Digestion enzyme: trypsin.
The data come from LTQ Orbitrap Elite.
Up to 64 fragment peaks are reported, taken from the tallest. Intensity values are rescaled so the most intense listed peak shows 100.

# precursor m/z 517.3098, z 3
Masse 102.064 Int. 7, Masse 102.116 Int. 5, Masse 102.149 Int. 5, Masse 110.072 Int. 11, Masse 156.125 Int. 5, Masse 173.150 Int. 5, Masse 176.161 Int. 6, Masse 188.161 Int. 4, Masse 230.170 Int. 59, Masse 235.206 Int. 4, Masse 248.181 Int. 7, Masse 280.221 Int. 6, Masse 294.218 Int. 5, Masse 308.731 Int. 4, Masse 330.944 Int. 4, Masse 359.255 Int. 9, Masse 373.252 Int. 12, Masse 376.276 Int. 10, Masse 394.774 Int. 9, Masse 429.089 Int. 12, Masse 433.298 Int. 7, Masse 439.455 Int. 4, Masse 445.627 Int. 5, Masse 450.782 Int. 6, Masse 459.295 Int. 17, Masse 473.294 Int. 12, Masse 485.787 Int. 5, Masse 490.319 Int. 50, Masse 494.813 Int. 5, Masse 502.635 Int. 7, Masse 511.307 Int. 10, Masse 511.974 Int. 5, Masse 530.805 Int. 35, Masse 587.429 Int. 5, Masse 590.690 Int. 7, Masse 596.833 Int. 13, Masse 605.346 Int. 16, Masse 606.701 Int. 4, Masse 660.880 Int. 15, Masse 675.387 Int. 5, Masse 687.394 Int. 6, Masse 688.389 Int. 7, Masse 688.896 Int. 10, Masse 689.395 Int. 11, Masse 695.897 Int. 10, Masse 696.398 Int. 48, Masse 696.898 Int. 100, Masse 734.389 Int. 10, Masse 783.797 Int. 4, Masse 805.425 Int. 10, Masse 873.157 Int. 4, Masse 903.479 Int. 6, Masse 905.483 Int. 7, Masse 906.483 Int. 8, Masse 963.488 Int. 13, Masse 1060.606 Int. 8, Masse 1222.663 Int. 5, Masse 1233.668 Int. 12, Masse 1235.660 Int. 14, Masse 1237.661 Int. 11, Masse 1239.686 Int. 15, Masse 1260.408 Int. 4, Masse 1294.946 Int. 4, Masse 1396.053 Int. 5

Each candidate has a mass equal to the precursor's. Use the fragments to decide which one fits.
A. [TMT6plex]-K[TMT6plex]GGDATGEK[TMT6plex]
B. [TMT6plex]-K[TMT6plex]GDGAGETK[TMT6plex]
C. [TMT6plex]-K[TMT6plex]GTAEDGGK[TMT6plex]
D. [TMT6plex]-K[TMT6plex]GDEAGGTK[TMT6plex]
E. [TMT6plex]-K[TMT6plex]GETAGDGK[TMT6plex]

C, which is [TMT6plex]-K[TMT6plex]GTAEDGGK[TMT6plex].

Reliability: 99%
Interpreted peaks: 230.170: whole tag, 294.218: b1^2+, 373.252: b3^2+, 376.276: y1, 433.298: y2, 473.294: b5^2+, 490.319: y3, 511.307: prec-H2O^3+, 530.805: b6^2+, 587.429: b1, 605.346: y4, 734.389: y5, 805.425: y6, 963.488: y8, 1060.606: b6